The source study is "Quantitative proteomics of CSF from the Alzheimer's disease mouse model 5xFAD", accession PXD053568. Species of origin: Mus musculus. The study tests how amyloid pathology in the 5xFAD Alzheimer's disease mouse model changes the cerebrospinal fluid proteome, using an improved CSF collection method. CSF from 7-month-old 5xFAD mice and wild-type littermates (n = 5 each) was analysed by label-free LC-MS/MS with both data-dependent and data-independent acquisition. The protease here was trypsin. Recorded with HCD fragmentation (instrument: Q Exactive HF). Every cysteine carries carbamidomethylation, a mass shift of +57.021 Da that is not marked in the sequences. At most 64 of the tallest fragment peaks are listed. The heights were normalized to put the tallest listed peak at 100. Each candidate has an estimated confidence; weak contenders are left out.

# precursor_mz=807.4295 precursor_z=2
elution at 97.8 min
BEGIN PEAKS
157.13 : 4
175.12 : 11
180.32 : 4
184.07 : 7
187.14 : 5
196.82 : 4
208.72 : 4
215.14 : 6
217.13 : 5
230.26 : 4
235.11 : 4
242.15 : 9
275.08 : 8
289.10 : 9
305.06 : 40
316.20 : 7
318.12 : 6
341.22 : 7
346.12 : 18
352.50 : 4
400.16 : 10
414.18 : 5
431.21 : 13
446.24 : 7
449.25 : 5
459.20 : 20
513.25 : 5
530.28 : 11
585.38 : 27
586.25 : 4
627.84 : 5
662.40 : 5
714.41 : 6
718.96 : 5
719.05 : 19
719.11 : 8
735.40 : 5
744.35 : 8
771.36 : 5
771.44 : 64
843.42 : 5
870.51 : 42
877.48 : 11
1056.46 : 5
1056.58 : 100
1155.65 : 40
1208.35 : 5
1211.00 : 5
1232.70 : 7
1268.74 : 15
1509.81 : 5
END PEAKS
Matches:
1. GCGALVWVGEPVTLR (0.99)
Mods: only the fixed ones | Theoretical neutral mass: 1612.8395 Da | Error: +3.0 ppm | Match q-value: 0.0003 | Order taken from the database: G1-G3, P11-L14
Peak identities:
| m/z | ion |
|---|---|
| 1056.58 | y9 |
| 771.44 | y7 |
| 870.51 | y8 |
| 1155.65 | y10 |
| 585.38 | y5 |
| 459.20 | b5 |
| 346.12 | b4 |
| 1268.74 | y11 |
| 431.21 | a5 |
| 175.12 | y1 |
| 242.15 | int(GAL) |
| 289.10 | int(CGA) |
| 275.08 | b3 |
| 744.35 | b7 |
| 341.22 | int(GALV) |
| 318.12 | a4 |
| 215.14 | int(TL) |
| 714.41 | y6 |
| 187.14 | int(TL-CO) |
| 843.42 | b8 |